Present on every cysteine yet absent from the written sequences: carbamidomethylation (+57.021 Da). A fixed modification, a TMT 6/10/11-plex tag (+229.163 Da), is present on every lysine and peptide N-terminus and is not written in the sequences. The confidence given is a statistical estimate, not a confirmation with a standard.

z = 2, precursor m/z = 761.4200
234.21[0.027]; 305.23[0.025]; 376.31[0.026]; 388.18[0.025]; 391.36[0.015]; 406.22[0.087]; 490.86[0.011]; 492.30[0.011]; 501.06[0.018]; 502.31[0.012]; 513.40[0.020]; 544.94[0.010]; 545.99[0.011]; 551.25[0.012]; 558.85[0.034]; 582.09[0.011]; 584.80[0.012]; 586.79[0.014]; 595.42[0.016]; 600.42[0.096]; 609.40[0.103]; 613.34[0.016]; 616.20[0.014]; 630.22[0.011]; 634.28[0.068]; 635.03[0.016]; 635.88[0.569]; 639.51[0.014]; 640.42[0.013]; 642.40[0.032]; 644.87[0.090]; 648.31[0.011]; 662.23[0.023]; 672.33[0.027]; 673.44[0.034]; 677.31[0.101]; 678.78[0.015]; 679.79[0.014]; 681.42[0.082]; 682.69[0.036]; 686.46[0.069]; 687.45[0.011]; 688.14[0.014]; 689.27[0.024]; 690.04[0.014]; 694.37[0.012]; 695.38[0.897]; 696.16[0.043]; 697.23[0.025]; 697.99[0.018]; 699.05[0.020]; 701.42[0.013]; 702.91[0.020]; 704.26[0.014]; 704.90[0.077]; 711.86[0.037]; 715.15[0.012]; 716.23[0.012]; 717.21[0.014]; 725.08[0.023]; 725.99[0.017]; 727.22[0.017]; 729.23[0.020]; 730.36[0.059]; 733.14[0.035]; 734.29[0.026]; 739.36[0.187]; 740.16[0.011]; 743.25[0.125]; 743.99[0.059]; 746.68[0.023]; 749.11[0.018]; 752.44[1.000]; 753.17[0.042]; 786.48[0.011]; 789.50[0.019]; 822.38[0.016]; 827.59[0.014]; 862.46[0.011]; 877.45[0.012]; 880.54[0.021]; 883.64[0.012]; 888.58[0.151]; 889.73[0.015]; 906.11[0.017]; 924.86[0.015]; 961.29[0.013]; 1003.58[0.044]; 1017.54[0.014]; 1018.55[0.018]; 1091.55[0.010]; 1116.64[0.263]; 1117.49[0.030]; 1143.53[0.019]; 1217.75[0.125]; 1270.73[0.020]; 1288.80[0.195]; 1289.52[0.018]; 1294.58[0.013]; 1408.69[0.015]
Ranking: {"GLLEFVDITATN": "99%"}
Modifications: only the fixed ones; Error: -2.3 ppm; Matched intensity: 36%; Bond coverage: 7 of 11; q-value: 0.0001; Protein's organism: Rattus norvegicus; Neutral mass: 1520.825 Da; Cleavage: one end was not made by the enzyme; Order taken from the database: G1-L3, F5-V6, T11-N12
Assigned peaks: 234.21 is y(2)+, 305.23 is y(3)+, 406.22 is y(4)+, 634.28 is y(6)+, 880.54 is y(8)+, 513.40 is b(3)+, 642.40 is b(4)+, 888.58 is b(6)+, 1003.58 is b(7)+, 1116.64 is b(8)+, 1217.75 is b(9)+, 1288.80 is b(10)+, 388.18 is y(4)-H2O+, 1270.73 is b(10)-H2O+, 752.44 is prec-H2O++, 889.73 is b(6)+ 13C, 1117.49 is b(8)+ 13C

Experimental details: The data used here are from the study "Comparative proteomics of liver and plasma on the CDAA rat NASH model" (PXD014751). Organism: Rattus norvegicus. Sample details: strain: Han Wistar (RjHan:WI); time: 12 weeks on diet; diet: CDAA and CSAA animals mixed in one TMT plex. The peptides result from digestion with trypsin. Fragment spectra were generated by CID and measured on Orbitrap Fusion Lumos. Fragment masses are of low resolution, good to about 0.5 m/z.